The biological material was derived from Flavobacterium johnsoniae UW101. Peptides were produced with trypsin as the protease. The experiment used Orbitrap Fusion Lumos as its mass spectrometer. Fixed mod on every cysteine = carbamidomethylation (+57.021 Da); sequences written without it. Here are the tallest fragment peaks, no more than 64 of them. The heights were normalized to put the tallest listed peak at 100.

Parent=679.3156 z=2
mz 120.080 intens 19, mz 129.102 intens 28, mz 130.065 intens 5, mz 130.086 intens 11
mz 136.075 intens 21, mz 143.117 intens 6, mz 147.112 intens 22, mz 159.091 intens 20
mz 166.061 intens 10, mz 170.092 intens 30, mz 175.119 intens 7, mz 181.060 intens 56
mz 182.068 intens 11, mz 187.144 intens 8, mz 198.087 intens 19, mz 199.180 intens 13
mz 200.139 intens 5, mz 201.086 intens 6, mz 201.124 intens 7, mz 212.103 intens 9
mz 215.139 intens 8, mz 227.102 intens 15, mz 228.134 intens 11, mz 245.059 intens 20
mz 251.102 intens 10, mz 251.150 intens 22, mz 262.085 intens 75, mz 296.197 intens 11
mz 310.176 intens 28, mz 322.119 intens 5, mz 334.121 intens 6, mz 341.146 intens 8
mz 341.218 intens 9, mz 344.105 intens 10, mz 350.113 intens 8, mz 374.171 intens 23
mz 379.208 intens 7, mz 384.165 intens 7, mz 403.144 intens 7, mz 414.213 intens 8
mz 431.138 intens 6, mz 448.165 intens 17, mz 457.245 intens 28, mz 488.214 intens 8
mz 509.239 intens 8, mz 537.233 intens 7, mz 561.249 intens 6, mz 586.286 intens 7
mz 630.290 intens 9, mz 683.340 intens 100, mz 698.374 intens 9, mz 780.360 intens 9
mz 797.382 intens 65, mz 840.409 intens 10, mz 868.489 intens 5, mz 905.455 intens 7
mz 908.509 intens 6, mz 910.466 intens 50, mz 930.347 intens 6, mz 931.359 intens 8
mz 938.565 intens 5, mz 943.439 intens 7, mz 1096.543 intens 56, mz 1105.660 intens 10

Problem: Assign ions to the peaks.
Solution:
m/z 683.340: y5
m/z 262.085: b2
m/z 797.382: y6
m/z 1096.543: y8
m/z 910.466: y7
m/z 310.176: y2
m/z 129.102: y1-H2O
m/z 457.245: y3
m/z 374.171: int. PEF
m/z 147.112: y1
m/z 136.075: imm(Y)
m/z 245.059: b2-NH3
m/z 159.091: imm(W)
m/z 120.080: imm(F)
m/z 198.087: b2-CH4SO
m/z 448.165: b3
m/z 227.102: int. PE
m/z 130.086: y1-NH3
m/z 228.134: int. LN
m/z 212.103: int. NP
m/z 780.360: y6-NH3
m/z 341.146: int. NPE
m/z 414.213: int. WLN
m/z 488.214: int. NPEF
m/z 537.233: int. PEFY
m/z 384.165: b3-CH4SO
m/z 586.286: y4
m/z 561.249: b4
m/z 431.138: b3-NH3
m/z 334.121: int. M(ox)W
m/z 200.139: int. LN-CO

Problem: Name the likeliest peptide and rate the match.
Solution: NM(ox)WLNPEFYK 99%

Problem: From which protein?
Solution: Beta-lactamase (Fjoh_4807, A5FAG4), residues 207 to 216.